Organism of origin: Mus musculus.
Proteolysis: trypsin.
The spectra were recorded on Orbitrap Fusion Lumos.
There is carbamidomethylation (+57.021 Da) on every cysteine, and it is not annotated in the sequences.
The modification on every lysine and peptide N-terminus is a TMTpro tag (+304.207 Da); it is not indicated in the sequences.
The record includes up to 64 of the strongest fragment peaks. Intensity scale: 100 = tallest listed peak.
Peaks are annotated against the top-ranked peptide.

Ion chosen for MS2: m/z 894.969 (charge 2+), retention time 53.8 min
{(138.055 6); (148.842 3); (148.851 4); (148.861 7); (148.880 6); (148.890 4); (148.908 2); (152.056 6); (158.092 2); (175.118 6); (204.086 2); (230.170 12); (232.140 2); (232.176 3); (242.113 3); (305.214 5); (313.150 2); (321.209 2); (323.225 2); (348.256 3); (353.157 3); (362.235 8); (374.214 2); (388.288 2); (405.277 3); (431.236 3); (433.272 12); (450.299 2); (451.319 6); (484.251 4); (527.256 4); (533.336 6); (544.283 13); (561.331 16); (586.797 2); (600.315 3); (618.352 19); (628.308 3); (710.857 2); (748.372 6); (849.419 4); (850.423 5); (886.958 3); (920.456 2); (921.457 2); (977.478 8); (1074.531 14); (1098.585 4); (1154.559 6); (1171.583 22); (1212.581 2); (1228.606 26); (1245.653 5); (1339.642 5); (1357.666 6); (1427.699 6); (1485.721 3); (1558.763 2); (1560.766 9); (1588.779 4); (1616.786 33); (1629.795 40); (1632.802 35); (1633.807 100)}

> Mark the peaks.
175.118 y1, 232.140 y2, 374.214 y4, 431.236 y5, 544.283 y6, 748.372 y8, 849.419 y9, 920.456 y10, 977.478 y11, 1074.531 y12, 1171.583 y13, 1228.606 y14, 1427.699 y16, 362.235 b1, 433.272 b2, 561.331 b3, 618.352 b4, 1098.585 b10, 1245.653 b11, 158.092 y1-NH3, 527.256 y6-NH3, 1154.559 y13-NH3, 1339.642 y15-NH3, 405.277 a2, 533.336 a3, 242.113 P(+15.99)GA internal, 313.150 P(+15.99)GAA internal, 305.214 intact tag

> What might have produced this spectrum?
1. GAQGPPGATGFP(+15.99)GAAGR - 0.90